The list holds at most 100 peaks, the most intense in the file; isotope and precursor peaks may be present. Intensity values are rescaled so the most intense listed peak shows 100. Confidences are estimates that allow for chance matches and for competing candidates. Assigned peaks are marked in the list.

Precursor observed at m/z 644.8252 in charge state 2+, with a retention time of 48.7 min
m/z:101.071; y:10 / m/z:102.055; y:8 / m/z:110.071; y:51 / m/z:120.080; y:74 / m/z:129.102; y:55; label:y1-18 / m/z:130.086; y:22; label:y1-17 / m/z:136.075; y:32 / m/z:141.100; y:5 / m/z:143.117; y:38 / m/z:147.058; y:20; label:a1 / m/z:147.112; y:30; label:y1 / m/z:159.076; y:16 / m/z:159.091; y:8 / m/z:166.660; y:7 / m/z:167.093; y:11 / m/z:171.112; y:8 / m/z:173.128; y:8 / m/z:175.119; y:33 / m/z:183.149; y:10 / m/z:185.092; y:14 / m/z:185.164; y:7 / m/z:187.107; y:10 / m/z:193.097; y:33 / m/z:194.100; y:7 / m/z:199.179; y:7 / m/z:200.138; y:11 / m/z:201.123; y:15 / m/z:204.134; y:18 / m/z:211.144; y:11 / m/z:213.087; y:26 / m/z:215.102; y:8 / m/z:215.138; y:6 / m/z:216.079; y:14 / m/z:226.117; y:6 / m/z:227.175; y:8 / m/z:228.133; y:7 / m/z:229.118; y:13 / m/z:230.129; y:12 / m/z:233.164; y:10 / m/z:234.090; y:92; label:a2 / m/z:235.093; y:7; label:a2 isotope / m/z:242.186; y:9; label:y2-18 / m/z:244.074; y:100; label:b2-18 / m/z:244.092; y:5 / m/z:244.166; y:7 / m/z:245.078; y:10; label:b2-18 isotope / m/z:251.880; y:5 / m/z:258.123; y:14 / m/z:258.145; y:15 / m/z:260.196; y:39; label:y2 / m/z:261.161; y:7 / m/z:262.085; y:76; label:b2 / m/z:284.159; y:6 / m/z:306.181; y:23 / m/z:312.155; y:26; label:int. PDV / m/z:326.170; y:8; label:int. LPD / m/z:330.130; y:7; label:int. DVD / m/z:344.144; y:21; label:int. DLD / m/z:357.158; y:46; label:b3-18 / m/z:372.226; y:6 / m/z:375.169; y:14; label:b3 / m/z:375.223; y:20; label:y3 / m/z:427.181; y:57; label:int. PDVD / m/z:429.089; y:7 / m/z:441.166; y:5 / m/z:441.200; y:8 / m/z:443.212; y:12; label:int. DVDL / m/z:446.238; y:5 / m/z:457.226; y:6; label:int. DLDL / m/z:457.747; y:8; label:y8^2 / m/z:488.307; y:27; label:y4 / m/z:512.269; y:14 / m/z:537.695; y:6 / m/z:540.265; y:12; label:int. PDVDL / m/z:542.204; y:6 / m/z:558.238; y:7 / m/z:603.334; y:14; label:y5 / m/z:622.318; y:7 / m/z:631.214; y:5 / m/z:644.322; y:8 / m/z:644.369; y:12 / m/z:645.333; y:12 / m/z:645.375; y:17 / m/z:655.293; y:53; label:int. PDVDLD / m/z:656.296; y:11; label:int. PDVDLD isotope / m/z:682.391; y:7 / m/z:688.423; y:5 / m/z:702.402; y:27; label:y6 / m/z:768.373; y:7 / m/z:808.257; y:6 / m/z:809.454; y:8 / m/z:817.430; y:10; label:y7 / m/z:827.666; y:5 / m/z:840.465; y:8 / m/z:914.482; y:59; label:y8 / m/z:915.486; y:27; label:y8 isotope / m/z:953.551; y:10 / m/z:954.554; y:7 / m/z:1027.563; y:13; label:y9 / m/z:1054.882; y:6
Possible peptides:
  (carb)-MSLPDVDLDLK	near certain
PTMs: carbamylation on the N-terminus; Chemical formula: C55H93N13O20S; Theoretical neutral mass: 1287.6381 Da; Precursor error: -1.7 ppm; Intensity explained: 53%; Bonds covered: 9 of 10

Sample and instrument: This one is from Homo sapiens. Recorded for this sample: clinical group: histologically normal; time: adult; material: lung; extract: SDS-PAGE gel protein fractionation; method: gel fractionation, LTQ Orbitrap Velos; fraction: 15. Protein digestion was performed with trypsin. Dissociation method: HCD.